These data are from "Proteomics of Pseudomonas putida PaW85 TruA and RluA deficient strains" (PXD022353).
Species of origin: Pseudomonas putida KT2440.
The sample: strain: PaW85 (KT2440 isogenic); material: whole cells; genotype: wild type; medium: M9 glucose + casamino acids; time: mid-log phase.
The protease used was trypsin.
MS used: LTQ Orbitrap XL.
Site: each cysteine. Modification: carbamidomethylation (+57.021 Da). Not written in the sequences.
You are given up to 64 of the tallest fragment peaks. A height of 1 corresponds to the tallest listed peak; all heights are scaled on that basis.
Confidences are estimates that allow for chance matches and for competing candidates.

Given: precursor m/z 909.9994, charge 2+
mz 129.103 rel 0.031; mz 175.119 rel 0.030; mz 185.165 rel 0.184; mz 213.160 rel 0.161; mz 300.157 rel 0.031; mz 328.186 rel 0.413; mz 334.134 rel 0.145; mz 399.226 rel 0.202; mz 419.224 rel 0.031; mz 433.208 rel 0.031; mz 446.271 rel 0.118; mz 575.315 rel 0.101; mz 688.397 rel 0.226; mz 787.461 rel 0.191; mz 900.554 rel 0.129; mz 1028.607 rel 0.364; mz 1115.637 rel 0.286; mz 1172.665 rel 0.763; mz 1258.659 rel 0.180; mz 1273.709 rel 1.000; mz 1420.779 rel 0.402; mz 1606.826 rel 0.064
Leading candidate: VLDAFTGSGALVLEALSR (99%)
Elemental formula: C81H135N21O26
Precursor mass error: -2.5 ppm
Matched intensity: 92%
Cleavages seen: 13 of 17
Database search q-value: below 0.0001
Source protein: Ribosomal RNA small subunit methyltransferase D (PP_5114, Q88CR6)
Protein positions: 65-82
Taxon: Pseudomonas putida
Stretches of unproven order: V1-L2, G9-A10, A15-S17
Marked peaks: 175.119 (y1); 446.271 (y4); 575.315 (y5); 688.397 (y6); 787.461 (y7); 900.554 (y8); 1028.607 (y10); 1115.637 (y11); 1172.665 (y12); 1273.709 (y13); 1420.779 (y14); 1606.826 (y16); 213.160 (b2); 328.186 (b3); 399.226 (b4); 185.165 (a2); 300.157 (internal LDA)